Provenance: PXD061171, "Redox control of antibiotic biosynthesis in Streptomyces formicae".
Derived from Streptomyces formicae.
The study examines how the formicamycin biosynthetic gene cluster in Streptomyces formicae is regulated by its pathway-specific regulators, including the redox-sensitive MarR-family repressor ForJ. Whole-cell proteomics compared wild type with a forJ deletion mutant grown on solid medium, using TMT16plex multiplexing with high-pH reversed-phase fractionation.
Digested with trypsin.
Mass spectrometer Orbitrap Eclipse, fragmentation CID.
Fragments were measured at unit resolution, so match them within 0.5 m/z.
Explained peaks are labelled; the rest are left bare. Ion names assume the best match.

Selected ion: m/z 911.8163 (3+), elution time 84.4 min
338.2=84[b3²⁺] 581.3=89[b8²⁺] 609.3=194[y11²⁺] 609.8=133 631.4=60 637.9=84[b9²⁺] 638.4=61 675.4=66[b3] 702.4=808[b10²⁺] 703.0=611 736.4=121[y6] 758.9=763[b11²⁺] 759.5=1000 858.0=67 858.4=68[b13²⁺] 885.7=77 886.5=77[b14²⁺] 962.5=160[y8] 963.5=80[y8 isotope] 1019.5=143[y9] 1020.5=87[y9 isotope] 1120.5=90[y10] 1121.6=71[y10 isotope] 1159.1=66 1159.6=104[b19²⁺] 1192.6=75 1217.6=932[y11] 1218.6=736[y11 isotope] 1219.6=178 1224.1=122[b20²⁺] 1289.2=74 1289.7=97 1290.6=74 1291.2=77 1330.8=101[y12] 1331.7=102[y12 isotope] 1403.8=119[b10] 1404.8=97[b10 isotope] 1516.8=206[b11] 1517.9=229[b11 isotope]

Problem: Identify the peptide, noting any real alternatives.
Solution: (tmtpro)-RVDQLGTSLELPTGPEGFDEIR
Est. probability: 99%

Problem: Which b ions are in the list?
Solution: b3, b8, b9, b10, b11, b13, b14, b19 and b20.

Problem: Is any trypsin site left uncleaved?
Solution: No cut occurred after R1, so the count is 1.

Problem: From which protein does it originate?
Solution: ATPase dynein-related AAA domain-containing protein (KY5_4894, A0A291QE66), residues 269 to 290.